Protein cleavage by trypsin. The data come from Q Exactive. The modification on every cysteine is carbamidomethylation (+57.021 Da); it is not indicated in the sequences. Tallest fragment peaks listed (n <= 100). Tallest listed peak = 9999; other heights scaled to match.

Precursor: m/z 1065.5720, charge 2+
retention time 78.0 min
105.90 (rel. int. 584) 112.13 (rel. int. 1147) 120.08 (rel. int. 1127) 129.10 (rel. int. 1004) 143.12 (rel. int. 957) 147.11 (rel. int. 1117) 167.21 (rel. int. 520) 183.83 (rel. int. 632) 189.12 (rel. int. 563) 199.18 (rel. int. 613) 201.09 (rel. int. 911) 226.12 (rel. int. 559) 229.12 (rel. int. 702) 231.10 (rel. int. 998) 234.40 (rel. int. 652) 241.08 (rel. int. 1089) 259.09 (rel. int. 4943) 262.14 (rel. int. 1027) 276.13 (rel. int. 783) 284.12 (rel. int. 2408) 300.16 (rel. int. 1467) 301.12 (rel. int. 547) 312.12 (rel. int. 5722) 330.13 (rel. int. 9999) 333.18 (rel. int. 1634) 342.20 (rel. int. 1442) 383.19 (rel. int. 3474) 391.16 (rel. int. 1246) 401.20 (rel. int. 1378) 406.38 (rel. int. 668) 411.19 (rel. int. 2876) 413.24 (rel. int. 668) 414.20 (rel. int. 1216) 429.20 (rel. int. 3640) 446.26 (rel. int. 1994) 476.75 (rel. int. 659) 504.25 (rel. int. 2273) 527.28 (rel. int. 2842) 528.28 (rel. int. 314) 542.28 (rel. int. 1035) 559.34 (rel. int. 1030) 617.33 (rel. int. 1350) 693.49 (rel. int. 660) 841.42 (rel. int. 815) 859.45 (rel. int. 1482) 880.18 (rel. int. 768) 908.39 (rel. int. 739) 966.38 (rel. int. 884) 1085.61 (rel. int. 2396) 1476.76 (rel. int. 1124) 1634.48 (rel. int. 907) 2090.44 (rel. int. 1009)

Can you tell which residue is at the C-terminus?
Lysine (K).

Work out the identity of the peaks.
120.08 is immonium F, 129.10 is y1-H2O, 147.11 is y1, 201.09 is internal-EA, 229.12 is internal-LD, 231.10 is a2, 241.08 is b2-H2O, 259.09 is b2, 262.14 is y2, 276.13 is internal-FQ, 300.16 is internal-EAV, 312.12 is b3-H2O, 330.13 is b3, 333.18 is y3, 342.20 is internal-ILD, 391.16 is internal-DFQ, 401.20 is a4, 411.19 is b4-H2O, 413.24 is internal-EAVI, 414.20 is internal-LNAD, 429.20 is b4, 446.26 is y4, 504.25 is internal-LDFQ, 542.28 is b5, 559.34 is y5, 859.45 is y8, 1085.61 is y10

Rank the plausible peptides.
EEAVILDFQLLNADIIADK [secure]